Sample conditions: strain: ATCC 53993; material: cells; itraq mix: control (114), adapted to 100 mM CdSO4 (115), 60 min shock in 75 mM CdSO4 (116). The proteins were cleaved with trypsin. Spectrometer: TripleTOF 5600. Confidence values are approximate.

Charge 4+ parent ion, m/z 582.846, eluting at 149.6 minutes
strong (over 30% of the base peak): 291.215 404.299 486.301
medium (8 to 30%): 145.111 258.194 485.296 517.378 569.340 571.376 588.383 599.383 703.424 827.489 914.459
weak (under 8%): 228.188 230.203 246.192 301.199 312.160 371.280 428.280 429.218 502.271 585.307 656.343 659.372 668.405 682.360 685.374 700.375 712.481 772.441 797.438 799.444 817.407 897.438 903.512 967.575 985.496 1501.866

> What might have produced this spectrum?
* [iTRAQ4plex]-LLDILDPNDK[iTRAQ4plex]TVDALIK[iTRAQ4plex]	99%

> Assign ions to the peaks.
intact tag (145.11) | a1+ (230.20) | b1+ (258.19) | y1+ (291.22) | b2+ (371.28) | y2+ (404.30) | b3+ (486.30) | int. NDK[iTRAQ4plex] (502.27) | y3+ (517.38) | y8++ (588.38) | b4+ (599.38) | int. PNDK[iTRAQ4plex]T (700.38) | b5+ (712.48) | int. PNDK[iTRAQ4plex]TV (799.44) | b6+ (827.49) | y11+ (1501.87)

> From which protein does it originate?
Small ribosomal subunit protein uS10 (rpsJ, B5ELX8), residues 73 to 89.